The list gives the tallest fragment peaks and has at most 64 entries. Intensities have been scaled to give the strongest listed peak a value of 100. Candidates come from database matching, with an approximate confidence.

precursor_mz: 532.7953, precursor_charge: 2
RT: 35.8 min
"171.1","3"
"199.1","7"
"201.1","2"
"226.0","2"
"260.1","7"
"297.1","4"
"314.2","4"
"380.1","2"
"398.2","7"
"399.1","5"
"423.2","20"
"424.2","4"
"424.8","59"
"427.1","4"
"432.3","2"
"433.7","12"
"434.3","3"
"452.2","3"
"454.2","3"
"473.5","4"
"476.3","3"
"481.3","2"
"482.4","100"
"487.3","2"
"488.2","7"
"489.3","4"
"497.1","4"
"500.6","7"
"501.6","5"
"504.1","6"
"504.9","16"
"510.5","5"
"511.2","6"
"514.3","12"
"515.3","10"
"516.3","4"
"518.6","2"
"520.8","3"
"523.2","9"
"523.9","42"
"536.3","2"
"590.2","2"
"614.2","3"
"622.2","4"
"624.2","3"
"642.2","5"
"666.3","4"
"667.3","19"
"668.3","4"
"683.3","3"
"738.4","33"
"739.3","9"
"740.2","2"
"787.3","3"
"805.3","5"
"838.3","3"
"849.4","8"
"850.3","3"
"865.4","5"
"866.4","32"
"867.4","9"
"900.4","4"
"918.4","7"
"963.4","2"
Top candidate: TPQAMLYLK
Conf.: 0.99
Close rivals: none
Mods: none | Chemical formula: C49H81N11O13S | Theoretical neutral mass: 1063.5736 Da | Explained intensity: 63% | Bond coverage: 8 of 8 | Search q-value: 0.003 | Precursor neutral mass: 1063.576 Da | Peptide ends: one end was not made by the enzyme | Residues whose order the peaks leave open: none
Peaks accounted for:
171.1 → a2
199.1 → b2
260.1 → y2
380.1 → b4-H2O
398.2 → b4
423.2 → y3
424.2 → y3 13C
433.7 → y7++
482.4 → y8++
511.2 → b5-H2O
523.9 → precursor-H2O++
536.3 → y4
614.2 → a6
624.2 → b6-H2O
642.2 → b6
667.3 → y5
668.3 → y5 13C
738.4 → y6
739.3 → y6 13C
787.3 → b7-H2O
805.3 → b7
849.4 → y7-NH3
850.3 → y7-NH3 13C
866.4 → y7
867.4 → y7 13C
900.4 → b8-H2O
918.4 → b8
963.4 → y8

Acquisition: Recorded for this sample: run type: standard; material: synthetic tryptic peptide pool. Instrument = Orbitrap Fusion ETD; fragmentation = CID. Expect fragment mass errors of up to 0.5 m/z. These are synthetic peptides, not a digest.